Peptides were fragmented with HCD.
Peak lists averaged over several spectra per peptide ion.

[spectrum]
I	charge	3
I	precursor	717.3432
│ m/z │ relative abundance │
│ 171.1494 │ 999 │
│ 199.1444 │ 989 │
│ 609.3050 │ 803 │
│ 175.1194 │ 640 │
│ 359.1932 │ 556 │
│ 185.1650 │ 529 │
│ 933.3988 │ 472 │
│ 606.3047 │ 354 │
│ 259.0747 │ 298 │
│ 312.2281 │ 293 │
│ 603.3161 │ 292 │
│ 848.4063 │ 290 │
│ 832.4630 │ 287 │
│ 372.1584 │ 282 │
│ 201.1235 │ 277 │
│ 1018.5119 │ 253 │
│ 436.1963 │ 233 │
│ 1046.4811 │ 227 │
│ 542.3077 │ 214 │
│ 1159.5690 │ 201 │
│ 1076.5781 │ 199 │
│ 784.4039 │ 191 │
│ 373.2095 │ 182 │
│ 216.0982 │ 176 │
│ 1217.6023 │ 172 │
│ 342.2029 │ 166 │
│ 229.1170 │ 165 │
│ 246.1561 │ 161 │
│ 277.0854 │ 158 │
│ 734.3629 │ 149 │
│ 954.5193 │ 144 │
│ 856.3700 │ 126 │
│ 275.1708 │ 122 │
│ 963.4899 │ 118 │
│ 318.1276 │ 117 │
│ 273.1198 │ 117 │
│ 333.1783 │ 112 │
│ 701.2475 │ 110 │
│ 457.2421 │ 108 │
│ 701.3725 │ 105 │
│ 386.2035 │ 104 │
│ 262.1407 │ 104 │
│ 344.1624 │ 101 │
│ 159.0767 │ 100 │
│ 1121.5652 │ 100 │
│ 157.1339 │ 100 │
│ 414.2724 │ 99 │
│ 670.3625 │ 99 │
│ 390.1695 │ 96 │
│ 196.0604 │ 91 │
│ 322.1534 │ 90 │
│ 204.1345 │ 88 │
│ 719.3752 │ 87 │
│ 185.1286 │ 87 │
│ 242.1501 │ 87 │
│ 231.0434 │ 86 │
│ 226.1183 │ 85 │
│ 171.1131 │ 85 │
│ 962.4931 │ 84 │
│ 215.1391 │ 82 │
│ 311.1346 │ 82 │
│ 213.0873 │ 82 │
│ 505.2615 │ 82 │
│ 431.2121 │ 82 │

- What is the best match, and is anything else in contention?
  VVIVGC[+305.0682]GAQGLNQGLNM[+15.9949]R (near certain, 99%)

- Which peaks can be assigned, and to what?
  int GL = 171.1131; a2+ = 171.1494; y1+ = 175.1194; b2+ = 199.1444; b3+ = 312.2281; y2+ = 322.1534; y3+ = 436.1963; y5-CH4SO+ = 542.3077; y5+ = 606.3047; y11++ = 609.3050; y6-CH4SO+ = 670.3625; y6+ = 734.3629; y7-CH4SO+ = 784.4039; y7+ = 848.4063; y9-CH4SO+ = 954.5193; y9+ = 1018.5119; y11+ = 1217.6023

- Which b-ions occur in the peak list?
  b2 and b3.

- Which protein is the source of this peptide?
  Ketol-acid reductoisomerase (NADP(+)) (ilvC, P05793), residues 40 to 57.